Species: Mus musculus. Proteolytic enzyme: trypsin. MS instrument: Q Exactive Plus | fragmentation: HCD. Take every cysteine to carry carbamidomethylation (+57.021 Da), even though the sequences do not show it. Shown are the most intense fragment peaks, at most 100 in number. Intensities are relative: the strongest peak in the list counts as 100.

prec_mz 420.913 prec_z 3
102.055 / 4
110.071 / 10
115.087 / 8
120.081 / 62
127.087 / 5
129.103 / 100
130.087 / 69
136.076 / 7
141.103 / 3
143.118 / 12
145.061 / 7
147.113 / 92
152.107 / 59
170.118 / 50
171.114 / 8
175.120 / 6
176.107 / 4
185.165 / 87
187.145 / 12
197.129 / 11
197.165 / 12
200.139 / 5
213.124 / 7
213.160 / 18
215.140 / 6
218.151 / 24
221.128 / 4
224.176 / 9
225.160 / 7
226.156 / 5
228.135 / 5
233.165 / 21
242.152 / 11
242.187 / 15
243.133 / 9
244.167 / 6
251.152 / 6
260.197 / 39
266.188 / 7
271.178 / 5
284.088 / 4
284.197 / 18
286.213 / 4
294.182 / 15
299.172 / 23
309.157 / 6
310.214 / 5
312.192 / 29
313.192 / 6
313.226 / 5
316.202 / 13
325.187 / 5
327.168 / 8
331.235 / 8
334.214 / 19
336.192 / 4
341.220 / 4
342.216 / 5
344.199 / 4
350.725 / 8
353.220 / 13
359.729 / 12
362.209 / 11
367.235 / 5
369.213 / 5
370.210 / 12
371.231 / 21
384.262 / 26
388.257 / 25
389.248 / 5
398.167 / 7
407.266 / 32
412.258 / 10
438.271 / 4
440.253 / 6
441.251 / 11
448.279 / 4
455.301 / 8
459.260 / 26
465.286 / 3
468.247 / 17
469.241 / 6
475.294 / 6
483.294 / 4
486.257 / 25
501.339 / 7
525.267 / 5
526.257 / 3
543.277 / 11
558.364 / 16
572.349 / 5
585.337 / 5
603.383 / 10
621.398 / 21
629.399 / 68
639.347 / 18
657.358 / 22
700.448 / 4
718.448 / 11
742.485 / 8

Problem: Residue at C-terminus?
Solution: K, that is, lysine.

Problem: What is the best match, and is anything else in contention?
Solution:
- KLEDGPK(hib)FLK: 90%

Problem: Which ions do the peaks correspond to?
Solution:
* 129.103 = y_1-H2O
* 147.113 = y_1
* 130.087 = y_1-NH3
* 120.081 = imm F
* 260.197 = y_2
* 407.266 = y_3
* 459.260 = PK(hib)F internal
* 486.257 = b_4
* 621.398 = y_4
* 371.231 = b_3
* 468.247 = b_4-H2O
* 242.187 = b_2
* 353.220 = b_3-H2O
* 359.729 = y_5^2+
* 543.277 = b_5
* 718.448 = y_5
* 603.383 = y_4-H2O
* 224.176 = b_2-H2O
* 225.160 = b_2-NH3
* 475.294 = K(hib)FL internal
* 369.213 = GPK(hib) internal
* 525.267 = b_5-H2O
* 572.349 = PK(hib)FL internal
* 102.055 = imm E
* 526.257 = b_5-NH3

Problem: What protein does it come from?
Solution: Elongation factor 1-alpha 1 (Eef1a1, P10126), residues 386 to 395.